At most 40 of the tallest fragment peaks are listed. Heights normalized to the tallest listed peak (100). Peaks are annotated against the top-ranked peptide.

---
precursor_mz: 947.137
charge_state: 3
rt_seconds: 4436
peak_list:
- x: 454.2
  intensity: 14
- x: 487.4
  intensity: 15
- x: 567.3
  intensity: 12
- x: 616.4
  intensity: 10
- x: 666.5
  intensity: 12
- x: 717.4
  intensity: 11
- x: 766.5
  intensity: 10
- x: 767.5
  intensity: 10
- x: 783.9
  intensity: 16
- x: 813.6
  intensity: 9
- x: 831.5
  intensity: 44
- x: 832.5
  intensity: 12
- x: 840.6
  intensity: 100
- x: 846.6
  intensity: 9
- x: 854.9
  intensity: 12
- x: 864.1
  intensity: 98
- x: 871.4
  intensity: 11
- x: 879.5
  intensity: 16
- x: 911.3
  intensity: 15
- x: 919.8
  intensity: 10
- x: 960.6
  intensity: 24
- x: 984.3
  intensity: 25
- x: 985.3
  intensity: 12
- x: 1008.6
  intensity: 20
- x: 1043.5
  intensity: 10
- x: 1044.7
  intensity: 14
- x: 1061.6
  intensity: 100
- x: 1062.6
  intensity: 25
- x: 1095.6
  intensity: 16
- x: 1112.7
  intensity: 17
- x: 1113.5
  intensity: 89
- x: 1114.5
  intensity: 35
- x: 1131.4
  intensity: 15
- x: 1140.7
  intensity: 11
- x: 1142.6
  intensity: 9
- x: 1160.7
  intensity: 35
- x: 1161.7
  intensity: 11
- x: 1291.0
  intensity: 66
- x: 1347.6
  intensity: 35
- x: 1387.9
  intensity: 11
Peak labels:
487.4  y4
616.4  y5
717.4  y6
831.5  y7
960.6  y8
1061.6  y9
1160.7  y10
1387.9  y12
864.1  y15 2+
871.4  b7
1113.5  b9
783.9  b13 2+
840.6  b14 2+
1112.7  b19 2+
1291.0  b22 2+
1347.6  b23 2+
1043.5  y9-H2O
1142.6  y10-H2O
1131.4  y19-H2O 2+
1095.6  b9-H2O
832.5  y7 13C
1062.6  y9 13C
1114.5  b9 13C
1161.7  y10 13C
Possible identities:
#1 C[Propionamide]VASEYFLEPEINLVTENTENILK (very low, 35%)

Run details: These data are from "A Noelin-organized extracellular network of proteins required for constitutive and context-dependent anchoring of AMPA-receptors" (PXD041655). The study covers Mus musculus and Rattus norvegicus. Recorded for this sample: method: Orbitrap Elite, nanoLC-MS/MS, CID top-10, positive; genotype: wild type; treatment: affinity purification with anti-GluA1-4 antibody mix. The peptides result from digestion with trypsin. The fragmentation method was CID. Fragment tolerance: 0.5 m/z.